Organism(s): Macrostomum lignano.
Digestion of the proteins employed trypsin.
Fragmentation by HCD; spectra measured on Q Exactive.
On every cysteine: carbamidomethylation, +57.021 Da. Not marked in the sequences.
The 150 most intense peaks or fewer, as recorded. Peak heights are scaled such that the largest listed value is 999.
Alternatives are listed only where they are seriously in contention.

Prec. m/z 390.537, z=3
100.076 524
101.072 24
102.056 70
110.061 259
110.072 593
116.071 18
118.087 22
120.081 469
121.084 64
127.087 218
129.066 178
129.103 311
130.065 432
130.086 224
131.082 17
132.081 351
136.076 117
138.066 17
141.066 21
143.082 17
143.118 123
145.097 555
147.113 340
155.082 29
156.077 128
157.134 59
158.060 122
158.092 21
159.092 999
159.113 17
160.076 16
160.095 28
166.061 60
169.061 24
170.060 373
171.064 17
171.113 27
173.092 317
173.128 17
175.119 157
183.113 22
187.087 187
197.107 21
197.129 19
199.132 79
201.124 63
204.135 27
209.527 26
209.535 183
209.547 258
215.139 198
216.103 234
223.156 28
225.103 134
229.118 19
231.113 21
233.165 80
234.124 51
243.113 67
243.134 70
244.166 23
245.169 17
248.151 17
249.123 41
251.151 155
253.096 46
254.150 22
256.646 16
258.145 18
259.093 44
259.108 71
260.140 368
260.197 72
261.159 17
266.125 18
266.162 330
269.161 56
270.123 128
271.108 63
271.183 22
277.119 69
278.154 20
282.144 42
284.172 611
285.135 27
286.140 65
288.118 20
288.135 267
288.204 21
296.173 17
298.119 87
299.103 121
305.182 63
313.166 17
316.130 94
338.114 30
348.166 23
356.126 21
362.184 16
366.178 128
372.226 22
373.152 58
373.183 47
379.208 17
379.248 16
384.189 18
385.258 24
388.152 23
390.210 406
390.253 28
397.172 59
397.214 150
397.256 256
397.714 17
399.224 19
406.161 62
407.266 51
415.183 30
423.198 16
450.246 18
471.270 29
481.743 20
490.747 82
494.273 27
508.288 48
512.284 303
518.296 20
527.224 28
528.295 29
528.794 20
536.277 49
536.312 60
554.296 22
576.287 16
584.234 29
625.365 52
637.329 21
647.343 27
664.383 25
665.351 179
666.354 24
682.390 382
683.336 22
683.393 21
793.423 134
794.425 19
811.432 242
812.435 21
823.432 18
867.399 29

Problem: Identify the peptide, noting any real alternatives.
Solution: ATWEGIDIHK, probability 99%

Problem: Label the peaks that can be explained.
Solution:
102.056	imm. E
110.072	imm. H
129.103	y1-H2O
130.086	y1-NH3
145.097	a2
147.113	y1
155.082	b2-H2O
159.092	imm. W
160.095	imm. W isotope
173.092	b2
199.132	y3²⁺
256.646	y4²⁺
266.162	y2-H2O
284.172	y2
286.140	int(GID)
366.178	int(DIH)
373.152	int(WEG)
379.248	y3-H2O
397.214	y7-H2O²⁺
397.256	y3
397.714	y7-H2O²⁺ isotope
399.224	int(GIDI)
415.183	int(EGID)
490.747	y8-NH3²⁺
494.273	y4-H2O
512.284	y4
527.224	b5-H2O
625.365	y5
664.383	y6-H2O
682.390	y6
683.393	y6 isotope
793.423	y7-H2O
794.425	y7-H2O isotope
811.432	y7
812.435	y7 isotope

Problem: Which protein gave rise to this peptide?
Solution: Uncharacterized protein (BOX15_Mlig017167g1, A0A267FLR4), residues 155 to 164; the same sequence is also encoded elsewhere (other genes: 3).

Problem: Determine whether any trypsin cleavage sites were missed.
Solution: None were missed.